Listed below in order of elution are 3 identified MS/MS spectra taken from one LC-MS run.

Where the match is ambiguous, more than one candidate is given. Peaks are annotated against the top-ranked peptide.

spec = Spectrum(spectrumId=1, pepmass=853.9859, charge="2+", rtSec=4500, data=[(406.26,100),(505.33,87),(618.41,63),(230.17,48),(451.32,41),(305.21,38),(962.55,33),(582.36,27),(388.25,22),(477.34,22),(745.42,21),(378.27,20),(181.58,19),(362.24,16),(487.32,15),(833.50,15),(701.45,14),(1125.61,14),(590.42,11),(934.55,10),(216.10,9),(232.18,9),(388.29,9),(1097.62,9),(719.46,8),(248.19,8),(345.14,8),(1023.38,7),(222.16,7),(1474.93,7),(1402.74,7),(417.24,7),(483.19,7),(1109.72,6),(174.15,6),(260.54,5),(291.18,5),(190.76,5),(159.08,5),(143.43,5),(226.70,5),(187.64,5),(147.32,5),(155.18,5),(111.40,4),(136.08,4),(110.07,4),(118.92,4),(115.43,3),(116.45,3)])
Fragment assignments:
- 136.08: Imm-Y
- 216.10: int(TN)
- 305.21: cleaved tag
- 345.14: int(TNE)
- 378.27: a1
- 406.26: b1
- 451.32: y1
- 477.34: a2
- 487.32: b2-18
- 505.33: b2
- 582.36: y2
- 590.42: a3
- 618.41: b3
- 701.45: b4-18
- 719.46: b4
- 745.42: y3
- 833.50: b5
- 934.55: a6
- 962.55: b6
- 1097.62: a7
- 1125.61: b7
Interpretation: [TMTpro]-TVITNEYMK[TMTpro]
Confidence: 0.98
Alternatives: none close

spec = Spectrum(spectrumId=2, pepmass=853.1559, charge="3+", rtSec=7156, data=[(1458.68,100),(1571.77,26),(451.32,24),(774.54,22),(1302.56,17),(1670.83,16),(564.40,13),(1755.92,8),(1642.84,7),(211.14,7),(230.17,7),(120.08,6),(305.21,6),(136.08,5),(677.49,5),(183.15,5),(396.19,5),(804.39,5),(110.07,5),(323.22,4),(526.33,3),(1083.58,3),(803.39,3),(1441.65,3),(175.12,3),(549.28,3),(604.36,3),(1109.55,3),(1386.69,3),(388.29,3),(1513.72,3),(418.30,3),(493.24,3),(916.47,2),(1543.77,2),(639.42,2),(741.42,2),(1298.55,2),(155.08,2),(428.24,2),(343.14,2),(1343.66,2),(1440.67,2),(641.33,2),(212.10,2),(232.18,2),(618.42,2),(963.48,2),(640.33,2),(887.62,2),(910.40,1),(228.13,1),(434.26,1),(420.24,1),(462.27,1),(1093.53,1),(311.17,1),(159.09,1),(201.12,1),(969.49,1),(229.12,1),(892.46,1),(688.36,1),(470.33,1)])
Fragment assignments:
- 120.08: Imm-F
- 183.15: int(IP-28)
- 201.12: int(DI-28)
- 211.14: int(IP)
- 229.12: int(DI)
- 305.21: cleaved tag
- 434.26: b1
- 451.32: y1
- 549.28: b2
- 564.40: y2
- 677.49: y3
- 688.36: b3-17
- 774.54: y4
- 887.62: y5
- 892.46: b12^2+
- 963.48: b5-17
- 1109.55: b6
- 1343.66: b8
- 1440.67: b9-18
- 1441.65: b9-17
- 1458.68: b9
- 1543.77: a10
- 1571.77: b10
- 1642.84: a11
- 1670.83: b11
Interpretation: [TMTpro]-EDRFQEFSDIVIPLIK[TMTpro]
Confidence: 0.99
Alternatives: none close

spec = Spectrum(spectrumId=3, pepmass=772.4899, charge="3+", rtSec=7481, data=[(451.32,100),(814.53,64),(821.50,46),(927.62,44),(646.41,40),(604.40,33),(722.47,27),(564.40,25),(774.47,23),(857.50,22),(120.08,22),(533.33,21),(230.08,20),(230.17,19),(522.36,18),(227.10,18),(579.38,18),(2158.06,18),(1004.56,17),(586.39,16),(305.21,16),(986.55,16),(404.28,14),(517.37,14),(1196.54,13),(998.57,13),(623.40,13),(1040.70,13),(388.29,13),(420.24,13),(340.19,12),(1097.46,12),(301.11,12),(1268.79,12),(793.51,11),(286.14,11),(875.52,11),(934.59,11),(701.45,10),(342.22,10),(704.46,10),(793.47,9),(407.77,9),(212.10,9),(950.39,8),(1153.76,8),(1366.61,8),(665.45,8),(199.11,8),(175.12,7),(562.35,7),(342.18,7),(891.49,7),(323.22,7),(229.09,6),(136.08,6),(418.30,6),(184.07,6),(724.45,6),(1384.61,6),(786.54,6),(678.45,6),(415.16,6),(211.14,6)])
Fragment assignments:
- 199.11: int(PT)
- 211.14: int(PI)
- 229.09: int(NN)
- 305.21: cleaved tag
- 342.18: int(LNN)
- 404.28: b1
- 451.32: y1
- 517.37: b2
- 522.36: y2
- 586.39: b3-18
- 604.40: b3
- 623.40: y3
- 701.45: b4
- 724.45: y4
- 786.54: a5
- 814.53: b5
- 821.50: y5
- 927.62: b6
- 934.59: y6
- 1040.70: b7
- 1268.79: b9
Interpretation: [TMTpro]-VLSPILLNNILPTTAK[TMTpro]
Confidence: 0.99
Alternatives: none close

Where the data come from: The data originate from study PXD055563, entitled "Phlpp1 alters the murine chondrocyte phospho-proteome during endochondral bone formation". Species: Mus musculus. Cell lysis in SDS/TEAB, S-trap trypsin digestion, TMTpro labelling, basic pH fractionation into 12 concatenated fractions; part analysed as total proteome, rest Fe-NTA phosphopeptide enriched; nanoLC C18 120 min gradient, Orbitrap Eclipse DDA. Protein digestion was performed with trypsin.